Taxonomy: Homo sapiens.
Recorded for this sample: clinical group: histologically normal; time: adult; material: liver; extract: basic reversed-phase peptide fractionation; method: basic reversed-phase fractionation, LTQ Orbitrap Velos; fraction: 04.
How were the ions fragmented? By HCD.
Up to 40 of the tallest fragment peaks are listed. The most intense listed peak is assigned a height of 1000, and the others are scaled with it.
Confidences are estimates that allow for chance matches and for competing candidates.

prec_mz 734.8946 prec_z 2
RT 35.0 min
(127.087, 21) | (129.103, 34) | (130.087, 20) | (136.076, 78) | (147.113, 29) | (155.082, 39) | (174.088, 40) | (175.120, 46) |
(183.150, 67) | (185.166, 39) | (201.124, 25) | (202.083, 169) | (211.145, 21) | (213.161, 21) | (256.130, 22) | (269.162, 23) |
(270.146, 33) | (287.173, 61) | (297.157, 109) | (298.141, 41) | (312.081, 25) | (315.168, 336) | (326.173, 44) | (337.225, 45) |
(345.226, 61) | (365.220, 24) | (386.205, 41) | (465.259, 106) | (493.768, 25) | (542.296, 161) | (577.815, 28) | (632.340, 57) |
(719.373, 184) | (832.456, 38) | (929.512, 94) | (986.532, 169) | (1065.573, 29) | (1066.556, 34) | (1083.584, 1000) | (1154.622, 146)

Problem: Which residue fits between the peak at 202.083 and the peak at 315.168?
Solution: That is a gap of 113.085, so it matches leucine or isoleucine (L/I) (residue mass 113.084).

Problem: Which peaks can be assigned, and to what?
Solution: 175.120 (y1 +R); 345.226 (y3 +GL); 632.340 (y6 +GTE); 719.373 (y7 +S); 832.456 (y8 +I); 929.512 (y9 +P); 465.259 (y9 2+); 986.532 (y10 +G); 493.768 (y10 2+); 1083.584 (y11 +P); 542.296 (y11 2+); 1154.622 (y12 +A); 577.815 (y12 2+); 202.083 (b2 +NS); 315.168 (b3 +L); 386.205 (b4 +A); 1065.573 (y11-H2O); 1066.556 (y11-NH3); 297.157 (b3-H2O); 298.141 (b3-NH3); 174.088 (a2); 287.173 (a3); 127.087 (internal-PG-CO); 155.082 (internal-PG); 183.150 (internal-PI-CO); 201.124 (internal-SL); 211.145 (internal-PI); 365.220 (internal-PGPI)

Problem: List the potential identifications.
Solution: {"NSLAPGPISGTEGLR": "99%"}

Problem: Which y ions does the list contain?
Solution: y1, y3, y6, y7, y8, y9, y10, y11 and y12.

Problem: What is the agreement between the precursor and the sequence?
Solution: The error is +4.4 ppm relative to the theoretical m/z of 734.8914.